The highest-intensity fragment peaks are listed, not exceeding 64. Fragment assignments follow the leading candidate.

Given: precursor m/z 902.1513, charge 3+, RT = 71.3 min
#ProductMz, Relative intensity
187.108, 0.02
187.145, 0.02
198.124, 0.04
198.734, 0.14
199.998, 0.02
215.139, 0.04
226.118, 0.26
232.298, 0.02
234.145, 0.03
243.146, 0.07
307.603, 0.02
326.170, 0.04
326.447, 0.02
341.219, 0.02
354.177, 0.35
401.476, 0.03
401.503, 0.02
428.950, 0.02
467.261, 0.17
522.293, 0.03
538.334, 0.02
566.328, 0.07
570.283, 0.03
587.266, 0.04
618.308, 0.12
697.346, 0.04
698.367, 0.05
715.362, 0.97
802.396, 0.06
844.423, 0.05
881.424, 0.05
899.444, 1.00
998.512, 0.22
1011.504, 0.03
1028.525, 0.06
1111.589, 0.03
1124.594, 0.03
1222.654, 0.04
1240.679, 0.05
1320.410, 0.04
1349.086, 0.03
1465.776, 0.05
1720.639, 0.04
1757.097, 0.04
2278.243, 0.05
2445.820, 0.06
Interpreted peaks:
- 198.124: int PQ-CO
- 215.139: a2
- 226.118: int PQ
- 234.145: y2
- 326.170: b3-H2O
- 341.219: int QIV
- 354.177: int PQQ
- 467.261: int PQQI
- 566.328: int PQQIV
- 618.308: y6
- 697.346: y7-H2O
- 715.362: y7
- 802.396: y8
- 899.444: y9
- 998.512: y10
- 1011.504: b10-NH3
- 1028.525: b10
- 1111.589: y11
- 1124.594: y22++
- 1222.654: b12-H2O
- 1240.679: b12
- 1465.776: b14
Possible sequences:
#1 ELTLTNAGLDIVPQQIVPSPPGTESK	probable
Modifications: none
Formula: C119H198N30O41
Calculated monoisotopic mass: 2703.4331 Da
Error: -0.4 ppm
Matched intensity: 80%
Bonds covered: 11 of 25
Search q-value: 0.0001
Measured neutral mass: 2703.432 Da

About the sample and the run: The sample was taken from Schistosoma mansoni. The sample: material: esophageal fragment; time: adult, 45 days after mouse infection. Peptides were produced with trypsin as the protease.